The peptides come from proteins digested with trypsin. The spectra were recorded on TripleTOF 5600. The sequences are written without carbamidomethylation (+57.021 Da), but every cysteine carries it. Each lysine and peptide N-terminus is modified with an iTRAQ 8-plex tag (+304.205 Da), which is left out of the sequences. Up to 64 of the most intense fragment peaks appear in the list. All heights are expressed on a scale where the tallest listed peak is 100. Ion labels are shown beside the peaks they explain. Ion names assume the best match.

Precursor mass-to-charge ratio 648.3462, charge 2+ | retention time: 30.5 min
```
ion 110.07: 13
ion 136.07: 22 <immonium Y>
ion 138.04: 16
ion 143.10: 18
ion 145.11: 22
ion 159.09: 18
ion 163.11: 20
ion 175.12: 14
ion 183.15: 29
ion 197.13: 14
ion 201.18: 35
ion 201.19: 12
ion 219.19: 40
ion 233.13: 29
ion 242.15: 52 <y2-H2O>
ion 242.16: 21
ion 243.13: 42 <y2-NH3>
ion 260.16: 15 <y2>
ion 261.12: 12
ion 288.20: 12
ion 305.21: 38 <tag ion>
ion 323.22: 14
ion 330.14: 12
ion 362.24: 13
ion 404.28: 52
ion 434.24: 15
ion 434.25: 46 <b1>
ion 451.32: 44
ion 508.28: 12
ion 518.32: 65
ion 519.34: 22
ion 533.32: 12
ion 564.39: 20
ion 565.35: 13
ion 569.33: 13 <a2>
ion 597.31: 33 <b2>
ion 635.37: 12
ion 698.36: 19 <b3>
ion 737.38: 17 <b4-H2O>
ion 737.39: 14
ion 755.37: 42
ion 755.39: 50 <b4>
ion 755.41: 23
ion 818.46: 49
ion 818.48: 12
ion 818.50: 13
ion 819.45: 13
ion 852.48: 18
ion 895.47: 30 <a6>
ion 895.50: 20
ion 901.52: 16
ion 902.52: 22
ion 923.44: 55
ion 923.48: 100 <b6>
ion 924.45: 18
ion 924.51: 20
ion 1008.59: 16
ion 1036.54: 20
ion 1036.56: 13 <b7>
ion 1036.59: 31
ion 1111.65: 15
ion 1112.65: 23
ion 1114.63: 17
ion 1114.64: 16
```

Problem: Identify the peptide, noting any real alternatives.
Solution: EYTGPAIQL
Conf.: confident

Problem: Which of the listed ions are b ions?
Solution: b1, b2, b3, b4, b6 and b7.